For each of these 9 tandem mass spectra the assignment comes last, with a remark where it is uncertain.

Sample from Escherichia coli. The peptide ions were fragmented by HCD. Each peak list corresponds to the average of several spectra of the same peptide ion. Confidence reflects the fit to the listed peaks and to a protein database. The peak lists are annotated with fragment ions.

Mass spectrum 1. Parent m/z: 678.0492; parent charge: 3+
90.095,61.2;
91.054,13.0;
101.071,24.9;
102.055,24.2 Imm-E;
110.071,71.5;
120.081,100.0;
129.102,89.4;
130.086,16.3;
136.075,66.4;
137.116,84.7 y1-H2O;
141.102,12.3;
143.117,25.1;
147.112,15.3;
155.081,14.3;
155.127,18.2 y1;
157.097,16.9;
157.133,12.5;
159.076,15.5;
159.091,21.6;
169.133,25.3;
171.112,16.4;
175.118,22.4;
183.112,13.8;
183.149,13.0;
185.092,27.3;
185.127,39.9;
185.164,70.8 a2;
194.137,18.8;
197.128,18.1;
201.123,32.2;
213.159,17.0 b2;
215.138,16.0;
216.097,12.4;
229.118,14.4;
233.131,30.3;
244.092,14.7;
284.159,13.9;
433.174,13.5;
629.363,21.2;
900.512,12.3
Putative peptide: LVGETGK[Label:13C(6)15N(2)]VVLADINESMLK[Label:13C(6)15N(2)] (60%); else SLIEAAAIDGAGPIRRFFK (10%)
Another sequence also explains some of the peaks.

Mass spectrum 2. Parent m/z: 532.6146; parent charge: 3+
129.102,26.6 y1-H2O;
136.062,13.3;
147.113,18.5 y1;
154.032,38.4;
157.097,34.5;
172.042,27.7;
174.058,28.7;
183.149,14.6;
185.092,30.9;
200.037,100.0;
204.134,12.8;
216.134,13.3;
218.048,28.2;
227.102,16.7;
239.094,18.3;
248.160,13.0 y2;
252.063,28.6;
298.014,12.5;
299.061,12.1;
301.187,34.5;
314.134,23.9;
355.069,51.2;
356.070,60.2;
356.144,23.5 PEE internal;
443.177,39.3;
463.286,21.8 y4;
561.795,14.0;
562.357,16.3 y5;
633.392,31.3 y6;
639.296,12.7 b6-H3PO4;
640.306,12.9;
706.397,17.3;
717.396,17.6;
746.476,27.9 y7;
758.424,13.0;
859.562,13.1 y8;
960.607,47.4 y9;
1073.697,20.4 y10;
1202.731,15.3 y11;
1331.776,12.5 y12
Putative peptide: S[Phospho]PEEITLLAVSKTK (80%); else SPEEIT[Phospho]LLAVSKTK (15%)
Localization is not certain.

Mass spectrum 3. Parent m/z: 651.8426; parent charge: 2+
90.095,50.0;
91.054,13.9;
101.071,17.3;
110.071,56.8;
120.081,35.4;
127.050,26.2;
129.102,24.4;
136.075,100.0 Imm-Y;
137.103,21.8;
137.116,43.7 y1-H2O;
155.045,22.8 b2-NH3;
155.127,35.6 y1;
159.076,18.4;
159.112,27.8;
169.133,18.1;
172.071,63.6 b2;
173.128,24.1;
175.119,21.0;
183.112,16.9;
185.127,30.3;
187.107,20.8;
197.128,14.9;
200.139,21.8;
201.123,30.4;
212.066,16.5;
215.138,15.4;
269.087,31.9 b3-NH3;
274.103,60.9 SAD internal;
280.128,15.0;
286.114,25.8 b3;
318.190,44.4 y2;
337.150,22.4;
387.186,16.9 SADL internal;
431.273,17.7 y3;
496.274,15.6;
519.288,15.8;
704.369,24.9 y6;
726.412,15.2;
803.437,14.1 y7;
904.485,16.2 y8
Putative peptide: GNNLTVSADLYK[Label:13C(6)15N(2)] (99%)
Explained intensity: 46%
Backbone bonds with an ion: 8 of 11

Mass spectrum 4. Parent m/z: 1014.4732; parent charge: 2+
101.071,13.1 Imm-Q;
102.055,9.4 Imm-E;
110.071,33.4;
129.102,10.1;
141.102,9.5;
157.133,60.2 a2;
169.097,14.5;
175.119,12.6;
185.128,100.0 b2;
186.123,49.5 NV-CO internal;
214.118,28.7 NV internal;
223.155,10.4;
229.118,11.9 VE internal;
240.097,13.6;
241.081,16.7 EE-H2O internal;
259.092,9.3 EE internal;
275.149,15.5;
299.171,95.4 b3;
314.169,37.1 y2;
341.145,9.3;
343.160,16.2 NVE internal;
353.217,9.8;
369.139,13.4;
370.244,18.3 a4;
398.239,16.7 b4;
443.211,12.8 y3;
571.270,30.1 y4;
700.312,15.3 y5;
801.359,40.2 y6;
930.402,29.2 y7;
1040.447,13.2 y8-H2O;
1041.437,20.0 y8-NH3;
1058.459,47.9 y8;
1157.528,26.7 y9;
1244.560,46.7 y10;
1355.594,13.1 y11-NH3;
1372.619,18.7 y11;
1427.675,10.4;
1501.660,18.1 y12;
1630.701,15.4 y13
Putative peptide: ALNVEEQSVQETEQEER[Label:13C(6)15N(4)] (99%)
Explained intensity: 84%
Backbone bonds with an ion: 14 of 16

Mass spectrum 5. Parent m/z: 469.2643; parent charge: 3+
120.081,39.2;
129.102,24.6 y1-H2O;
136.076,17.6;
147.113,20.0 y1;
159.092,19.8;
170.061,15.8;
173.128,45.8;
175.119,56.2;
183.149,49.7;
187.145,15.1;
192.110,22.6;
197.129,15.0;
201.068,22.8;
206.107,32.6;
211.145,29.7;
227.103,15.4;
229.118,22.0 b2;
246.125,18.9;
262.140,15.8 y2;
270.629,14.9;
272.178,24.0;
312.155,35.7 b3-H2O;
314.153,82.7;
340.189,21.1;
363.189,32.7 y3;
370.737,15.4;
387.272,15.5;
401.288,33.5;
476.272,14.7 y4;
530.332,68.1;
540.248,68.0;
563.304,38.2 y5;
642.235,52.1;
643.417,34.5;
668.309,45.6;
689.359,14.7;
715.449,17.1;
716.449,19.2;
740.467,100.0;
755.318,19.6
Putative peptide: IDTIISSLSITDK (90%)
Explained intensity: 16%
Backbone bonds with an ion: 6 of 12

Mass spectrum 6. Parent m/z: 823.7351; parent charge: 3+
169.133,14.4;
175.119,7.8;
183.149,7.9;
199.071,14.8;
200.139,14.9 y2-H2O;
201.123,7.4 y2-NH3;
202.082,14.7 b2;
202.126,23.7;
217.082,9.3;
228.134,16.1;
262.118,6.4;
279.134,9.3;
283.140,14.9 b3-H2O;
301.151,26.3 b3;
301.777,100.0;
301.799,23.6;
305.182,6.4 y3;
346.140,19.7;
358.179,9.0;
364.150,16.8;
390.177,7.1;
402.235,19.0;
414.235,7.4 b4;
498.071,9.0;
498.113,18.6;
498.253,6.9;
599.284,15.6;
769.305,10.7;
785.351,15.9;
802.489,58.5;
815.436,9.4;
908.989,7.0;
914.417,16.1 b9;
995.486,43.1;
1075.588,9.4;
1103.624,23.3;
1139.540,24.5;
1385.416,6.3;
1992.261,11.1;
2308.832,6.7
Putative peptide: NSVLVDNGDLIQGS[Phospho]PLADYISAK (60%); else NSVLVDNGDLIQGSPLADY[Phospho]ISAK (25%)
Localization is not certain.

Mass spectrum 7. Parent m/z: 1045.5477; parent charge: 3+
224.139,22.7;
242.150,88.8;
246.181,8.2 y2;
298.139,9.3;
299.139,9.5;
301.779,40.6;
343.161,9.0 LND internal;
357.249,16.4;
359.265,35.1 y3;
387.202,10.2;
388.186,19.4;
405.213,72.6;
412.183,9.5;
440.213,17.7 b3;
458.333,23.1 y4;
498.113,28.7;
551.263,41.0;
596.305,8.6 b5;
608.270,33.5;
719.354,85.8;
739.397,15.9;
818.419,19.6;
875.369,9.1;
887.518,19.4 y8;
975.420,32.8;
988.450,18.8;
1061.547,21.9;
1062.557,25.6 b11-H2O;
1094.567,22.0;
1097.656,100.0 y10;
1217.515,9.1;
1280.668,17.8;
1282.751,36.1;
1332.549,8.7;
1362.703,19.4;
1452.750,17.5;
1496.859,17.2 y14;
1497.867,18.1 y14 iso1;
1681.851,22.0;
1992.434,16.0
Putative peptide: LYYGVSGGVLAH[Phospho]ANGVTLGQPLNDTVVLVK (90%)
Explained intensity: 27%
Backbone bonds with an ion: 8 of 29

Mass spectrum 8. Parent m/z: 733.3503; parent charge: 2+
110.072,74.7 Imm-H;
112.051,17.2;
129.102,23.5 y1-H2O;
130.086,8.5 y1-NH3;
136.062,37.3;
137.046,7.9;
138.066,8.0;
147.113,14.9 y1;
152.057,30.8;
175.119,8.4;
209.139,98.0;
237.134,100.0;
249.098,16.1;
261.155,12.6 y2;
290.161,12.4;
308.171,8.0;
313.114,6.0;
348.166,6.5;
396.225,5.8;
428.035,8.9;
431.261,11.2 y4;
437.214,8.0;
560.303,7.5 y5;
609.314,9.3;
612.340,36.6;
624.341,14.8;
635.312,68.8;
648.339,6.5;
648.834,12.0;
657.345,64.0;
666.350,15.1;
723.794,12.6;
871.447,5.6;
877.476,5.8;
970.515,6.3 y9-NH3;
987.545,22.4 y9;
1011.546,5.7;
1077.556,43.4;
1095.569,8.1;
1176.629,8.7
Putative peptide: [Hex]-H[Phospho]VAEVKEGLNK (99%)
Explained intensity: 21%
Backbone bonds with an ion: 5 of 10

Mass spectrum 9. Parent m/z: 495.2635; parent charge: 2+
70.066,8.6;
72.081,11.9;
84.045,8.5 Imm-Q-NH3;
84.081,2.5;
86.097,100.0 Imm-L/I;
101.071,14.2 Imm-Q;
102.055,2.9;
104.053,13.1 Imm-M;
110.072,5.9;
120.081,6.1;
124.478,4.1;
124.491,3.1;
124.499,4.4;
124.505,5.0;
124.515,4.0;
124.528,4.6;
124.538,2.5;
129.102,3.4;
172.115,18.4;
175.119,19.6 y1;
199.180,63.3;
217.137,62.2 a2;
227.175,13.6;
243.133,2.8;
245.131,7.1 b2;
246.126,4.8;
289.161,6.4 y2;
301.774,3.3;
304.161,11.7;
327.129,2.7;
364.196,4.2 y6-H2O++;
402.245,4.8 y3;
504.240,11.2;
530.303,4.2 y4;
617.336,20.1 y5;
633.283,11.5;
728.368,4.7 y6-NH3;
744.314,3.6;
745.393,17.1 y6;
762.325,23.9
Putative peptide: MIQSQINR (99%)
Explained intensity: 54%
Backbone bonds with an ion: 6 of 7